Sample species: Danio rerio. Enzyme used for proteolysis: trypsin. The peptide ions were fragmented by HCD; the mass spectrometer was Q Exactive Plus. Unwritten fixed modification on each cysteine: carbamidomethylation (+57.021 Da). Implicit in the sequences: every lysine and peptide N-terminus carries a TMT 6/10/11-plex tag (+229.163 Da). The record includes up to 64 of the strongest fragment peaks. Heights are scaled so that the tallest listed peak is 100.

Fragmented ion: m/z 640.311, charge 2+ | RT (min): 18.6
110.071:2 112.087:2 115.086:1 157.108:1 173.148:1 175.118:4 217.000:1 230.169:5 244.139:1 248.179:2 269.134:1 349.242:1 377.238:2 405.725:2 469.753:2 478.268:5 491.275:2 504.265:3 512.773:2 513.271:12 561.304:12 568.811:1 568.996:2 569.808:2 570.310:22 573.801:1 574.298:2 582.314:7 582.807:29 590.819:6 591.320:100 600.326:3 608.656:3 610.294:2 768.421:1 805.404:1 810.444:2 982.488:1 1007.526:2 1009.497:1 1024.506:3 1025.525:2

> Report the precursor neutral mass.
It is 1278.607 Da, since (m/z − 1.00728) × 2 gives that value.

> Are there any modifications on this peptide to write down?
Yes (phosphorylation on S7).

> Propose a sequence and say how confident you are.
FGGYRQS[Phospho]R
P(correct): 0.99
Close rivals: nothing close

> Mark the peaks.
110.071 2 none
112.087 2 imm. R-NH3
115.086 1 none
157.108 1 y1-H2O
173.148 1 none
175.118 4 y1
217.000 1 none
230.169 5 cleaved tag
244.139 1 y2-H3PO4
248.179 2 none
269.134 1 none
349.242 1 a1
377.238 2 b1
405.725 2 b5^2
469.753 2 b6^2
478.268 5 none
491.275 2 b3
504.265 3 b7-H3PO4^2
512.773 2 none
513.271 12 none
561.304 12 none
568.811 1 none
568.996 2 none
569.808 2 none
570.310 22 none
573.801 1 none
574.298 2 none
582.314 7 none
582.807 29 none
590.819 6 none
591.320 100 prec-H3PO4^2
600.326 3 none
608.656 3 none
610.294 2 none
768.421 1 none
805.404 1 y7-H3PO4
810.444 2 b5
982.488 1 none
1007.526 2 b7-H3PO4
1009.497 1 none
1024.506 3 none
1025.525 2 none

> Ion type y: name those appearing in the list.
y1.

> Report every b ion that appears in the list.
b1, b3, b5 and b6.